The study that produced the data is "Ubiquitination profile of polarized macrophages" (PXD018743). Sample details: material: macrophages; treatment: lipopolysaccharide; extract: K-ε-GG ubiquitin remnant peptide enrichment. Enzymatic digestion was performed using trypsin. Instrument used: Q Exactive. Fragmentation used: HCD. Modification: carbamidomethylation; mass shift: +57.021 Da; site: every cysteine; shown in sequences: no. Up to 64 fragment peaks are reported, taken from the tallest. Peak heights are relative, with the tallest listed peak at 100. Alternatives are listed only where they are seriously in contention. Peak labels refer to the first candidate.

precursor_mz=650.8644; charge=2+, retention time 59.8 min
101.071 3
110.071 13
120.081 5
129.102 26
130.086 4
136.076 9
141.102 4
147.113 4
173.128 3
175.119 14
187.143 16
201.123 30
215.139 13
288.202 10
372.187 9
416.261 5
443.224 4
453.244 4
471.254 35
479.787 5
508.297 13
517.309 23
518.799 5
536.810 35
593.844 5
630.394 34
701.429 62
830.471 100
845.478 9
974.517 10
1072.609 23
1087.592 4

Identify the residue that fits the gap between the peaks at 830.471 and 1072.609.
That is a gap of 242.138, so it matches lysine (K) with a diglycine remnant of ubiquitin (residue mass 242.138).

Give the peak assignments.
101.071  immonium Q
175.119  y1+
187.143  internal LT-CO
201.123  a2+
215.139  internal LT
288.202  y2+
372.187  internal K(gg)E
416.261  y3+
443.224  internal K(gg)EA
453.244  b3-H2O+
471.254  b3+
517.309  y4+
536.810  y8++
630.394  y5+
701.429  y6+
830.471  y7+
1072.609  y8+

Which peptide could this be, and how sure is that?
DLK(gg)EALTQLR [very high, 99%]

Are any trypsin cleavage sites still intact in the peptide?
Count: 0.

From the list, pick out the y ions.
y1, y2, y3, y4, y5, y6, y7 and y8.